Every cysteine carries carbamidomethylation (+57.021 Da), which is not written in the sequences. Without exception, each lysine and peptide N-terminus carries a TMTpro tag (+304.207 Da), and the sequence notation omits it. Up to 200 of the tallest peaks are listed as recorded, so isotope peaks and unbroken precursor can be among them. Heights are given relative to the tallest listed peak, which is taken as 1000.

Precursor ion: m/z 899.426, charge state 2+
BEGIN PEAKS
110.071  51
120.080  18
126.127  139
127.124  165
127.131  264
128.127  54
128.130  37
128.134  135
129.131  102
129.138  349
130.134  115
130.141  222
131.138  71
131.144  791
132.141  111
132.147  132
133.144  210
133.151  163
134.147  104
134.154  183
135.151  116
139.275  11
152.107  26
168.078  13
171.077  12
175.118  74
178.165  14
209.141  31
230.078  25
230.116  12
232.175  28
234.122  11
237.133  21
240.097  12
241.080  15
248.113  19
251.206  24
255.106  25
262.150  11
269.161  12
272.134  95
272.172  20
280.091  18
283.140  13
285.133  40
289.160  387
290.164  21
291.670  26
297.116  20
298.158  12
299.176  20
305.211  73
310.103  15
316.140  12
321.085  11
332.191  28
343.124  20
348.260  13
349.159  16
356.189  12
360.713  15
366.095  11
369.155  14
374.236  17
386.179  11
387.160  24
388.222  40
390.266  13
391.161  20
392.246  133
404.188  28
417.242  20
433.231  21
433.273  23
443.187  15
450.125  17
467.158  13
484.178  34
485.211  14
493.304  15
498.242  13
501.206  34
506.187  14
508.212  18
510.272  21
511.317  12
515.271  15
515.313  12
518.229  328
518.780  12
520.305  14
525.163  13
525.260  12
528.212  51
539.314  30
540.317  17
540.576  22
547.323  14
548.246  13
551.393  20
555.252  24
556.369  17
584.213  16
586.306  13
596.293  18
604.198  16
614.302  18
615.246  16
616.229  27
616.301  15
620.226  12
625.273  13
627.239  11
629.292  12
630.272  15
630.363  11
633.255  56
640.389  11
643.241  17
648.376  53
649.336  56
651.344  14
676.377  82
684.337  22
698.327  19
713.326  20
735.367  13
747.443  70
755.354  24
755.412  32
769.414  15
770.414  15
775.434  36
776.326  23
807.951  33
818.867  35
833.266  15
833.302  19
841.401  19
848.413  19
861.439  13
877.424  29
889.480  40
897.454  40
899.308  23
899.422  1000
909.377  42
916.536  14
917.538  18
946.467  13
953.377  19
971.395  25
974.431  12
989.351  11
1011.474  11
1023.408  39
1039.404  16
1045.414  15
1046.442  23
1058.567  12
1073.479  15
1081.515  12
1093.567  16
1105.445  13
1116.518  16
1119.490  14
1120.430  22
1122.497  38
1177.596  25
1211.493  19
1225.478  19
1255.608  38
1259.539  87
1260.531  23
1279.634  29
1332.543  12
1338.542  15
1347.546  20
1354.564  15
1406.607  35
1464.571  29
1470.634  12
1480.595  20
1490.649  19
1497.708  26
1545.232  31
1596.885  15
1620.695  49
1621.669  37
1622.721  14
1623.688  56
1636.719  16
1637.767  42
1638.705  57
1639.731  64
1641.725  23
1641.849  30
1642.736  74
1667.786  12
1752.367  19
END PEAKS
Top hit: SFHVNFEDNDNR, confident, 99%
Molecular formula: C71[13C]7H113N21[15N]2O26
Explained intensity: 70%
Backbone bonds with an ion: 11 of 11
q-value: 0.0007
Protein: Carbonic anhydrase 1 (CA1, P00915)
Termini: one end was not made by the enzyme
Order taken from the database: none
Peak annotations: 899.422 is p 2+ | 131.144 is tag reporter | 289.160 is y2 | 129.138 is tag reporter | 518.229 is y4 | 127.131 is tag reporter | 130.141 is tag reporter | 133.144 is tag reporter | 134.154 is tag reporter | 127.124 is tag reporter | 133.151 is tag reporter | 126.127 is tag reporter | 128.134 is tag reporter | 392.246 is b1 | 132.147 is tag reporter | 135.151 is tag reporter | 130.134 is tag reporter | 132.141 is tag reporter | 134.147 is tag reporter | 129.131 is tag reporter | 272.134 is y2-NH3 | 1259.539 is y10 | 676.377 is b3 | 175.118 is y1 | 305.211 is intact tag | 131.138 is tag reporter | 747.443 is a4 | 633.255 is y5 | 128.127 is tag reporter | 648.376 is a3 | 110.071 is imm(H) | 909.377 is y7 | 285.133 is FH internal | 889.480 is b5 | 1023.408 is y8 | 1122.497 is y9 | 128.130 is tag reporter | 775.434 is b4 | 1406.607 is y11 | 501.206 is y4-NH3 | 209.141 is HV-CO internal | 539.314 is b2 | 404.188 is y3 | 616.229 is y5-NH3 | 230.078 is DN internal | 387.160 is y3-NH3 | 755.354 is b10 2+ | 510.272 is b6-NH3 2+ | 290.164 is y2 13C | 237.133 is HV internal | 391.161 is NFE internal | 120.080 is imm(F) | 540.317 is b2 13C | 615.246 is y5-H2O | 630.272 is y10 2+ | 506.187 is NFED internal | 1105.445 is y9-NH3 | 498.242 is FHVN internal | 511.317 is a2 | 518.780 is b6 2+ | 386.179 is y3-H2O

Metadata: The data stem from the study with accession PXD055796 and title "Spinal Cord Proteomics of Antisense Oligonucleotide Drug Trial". Species sampled: Homo sapiens. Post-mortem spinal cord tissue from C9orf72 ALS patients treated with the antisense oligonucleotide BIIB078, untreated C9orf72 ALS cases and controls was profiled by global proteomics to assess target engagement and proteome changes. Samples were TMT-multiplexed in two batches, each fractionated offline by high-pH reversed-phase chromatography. Enzymatic digestion was performed using trypsin. Instrument used: Orbitrap Astral. Fragmentation used: HCD.